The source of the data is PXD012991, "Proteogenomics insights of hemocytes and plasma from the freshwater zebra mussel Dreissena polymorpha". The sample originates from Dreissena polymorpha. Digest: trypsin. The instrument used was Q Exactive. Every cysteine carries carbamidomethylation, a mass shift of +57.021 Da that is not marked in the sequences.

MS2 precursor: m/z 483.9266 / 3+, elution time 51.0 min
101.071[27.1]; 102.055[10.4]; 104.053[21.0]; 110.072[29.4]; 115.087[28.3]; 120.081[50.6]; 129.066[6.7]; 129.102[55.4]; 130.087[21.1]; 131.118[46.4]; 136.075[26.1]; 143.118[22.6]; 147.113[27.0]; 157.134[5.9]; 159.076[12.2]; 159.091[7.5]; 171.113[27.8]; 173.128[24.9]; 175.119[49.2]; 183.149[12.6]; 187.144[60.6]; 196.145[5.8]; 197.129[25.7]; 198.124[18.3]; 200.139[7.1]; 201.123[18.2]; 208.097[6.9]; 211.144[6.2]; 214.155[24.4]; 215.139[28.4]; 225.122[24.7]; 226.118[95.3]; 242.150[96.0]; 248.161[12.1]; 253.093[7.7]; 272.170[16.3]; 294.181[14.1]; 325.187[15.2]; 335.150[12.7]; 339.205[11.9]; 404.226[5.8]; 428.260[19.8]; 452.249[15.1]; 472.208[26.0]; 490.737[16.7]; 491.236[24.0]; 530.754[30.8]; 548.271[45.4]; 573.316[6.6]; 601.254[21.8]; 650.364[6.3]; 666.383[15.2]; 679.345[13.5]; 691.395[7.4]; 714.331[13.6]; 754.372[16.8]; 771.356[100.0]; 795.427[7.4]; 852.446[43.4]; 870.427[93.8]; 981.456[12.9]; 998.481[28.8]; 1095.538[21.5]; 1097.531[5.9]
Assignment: IQLPQVGLEHCR (confidence 99%)
Elemental formula: C62H104N20O18S | Calculated monoisotopic mass: 1448.7558 Da | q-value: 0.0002 | Taxon: Dreissena polymorpha | Observed mass: 1448.758 Da | Order taken from the database: I1-Q2
Peaks accounted for: y6 at 771.356 | b2 at 242.150 | y7 at 870.427 | y1 at 175.119 | y9 2+ at 548.271 | immonium H at 110.072 | y8 at 998.481 | immonium Q at 101.071 | y3 at 472.208 | b2-NH3 at 225.122 | a2 at 214.155 | y8-NH3 2+ at 491.236 | y4 at 601.254 | y9 at 1095.538 | y8-H2O 2+ at 490.737 | internal PQV at 325.187 | y5 at 714.331 | y8-NH3 at 981.456 | y2 at 335.150 | internal QLP at 339.205 | immonium E at 102.055